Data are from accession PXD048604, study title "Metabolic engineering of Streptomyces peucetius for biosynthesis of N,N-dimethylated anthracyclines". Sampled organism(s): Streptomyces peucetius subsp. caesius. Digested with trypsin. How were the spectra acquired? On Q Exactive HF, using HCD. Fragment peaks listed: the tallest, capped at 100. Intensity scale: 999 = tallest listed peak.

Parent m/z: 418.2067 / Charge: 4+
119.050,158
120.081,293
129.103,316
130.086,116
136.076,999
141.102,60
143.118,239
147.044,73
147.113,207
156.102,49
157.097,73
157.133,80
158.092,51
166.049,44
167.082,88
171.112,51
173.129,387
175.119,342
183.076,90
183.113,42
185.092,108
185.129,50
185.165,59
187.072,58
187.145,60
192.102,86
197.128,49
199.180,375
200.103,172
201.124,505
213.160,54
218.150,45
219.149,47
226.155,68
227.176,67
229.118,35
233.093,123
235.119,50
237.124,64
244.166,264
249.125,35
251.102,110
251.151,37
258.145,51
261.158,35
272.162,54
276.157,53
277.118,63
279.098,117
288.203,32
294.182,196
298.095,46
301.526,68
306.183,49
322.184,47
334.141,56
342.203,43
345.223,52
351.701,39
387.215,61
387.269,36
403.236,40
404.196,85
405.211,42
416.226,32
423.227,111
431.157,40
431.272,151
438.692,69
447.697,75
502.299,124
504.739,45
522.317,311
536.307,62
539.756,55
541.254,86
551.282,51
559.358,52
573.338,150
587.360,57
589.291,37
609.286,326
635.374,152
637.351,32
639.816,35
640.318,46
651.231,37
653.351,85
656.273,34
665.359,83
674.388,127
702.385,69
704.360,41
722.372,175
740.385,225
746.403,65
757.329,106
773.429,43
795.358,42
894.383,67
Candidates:
* YDITVALHTDHC(cam)PK | high, 99%
Modifications: carbamidomethylation on C12
Elemental formula: C73H112N20O23S
Theoretical neutral mass: 1668.7930 Da
Mass error: +2.8 ppm
Cleavages seen: 11 of 13
Protein's organism: Streptomyces peucetius
Order taken from the database: Y1-D2, A6-L7
Labelled peaks:
  129.103 y1-H2O
  130.086 y1-NH3
  136.076 Y immonium
  147.113 y1
  226.155 y2-H2O
  244.166 y2
  251.102 a2
  272.162 internal-TVA
  279.098 b2
  322.184 internal-ALH
  404.196 y3
  438.692 y7-H2O 2+
  447.697 y7 2+
  539.756 y9 2+
  541.254 y4
  589.291 y10 2+
  639.816 y11 2+
  640.318 y11 2+ isotope
  656.273 y5
  757.329 y6
  894.383 y7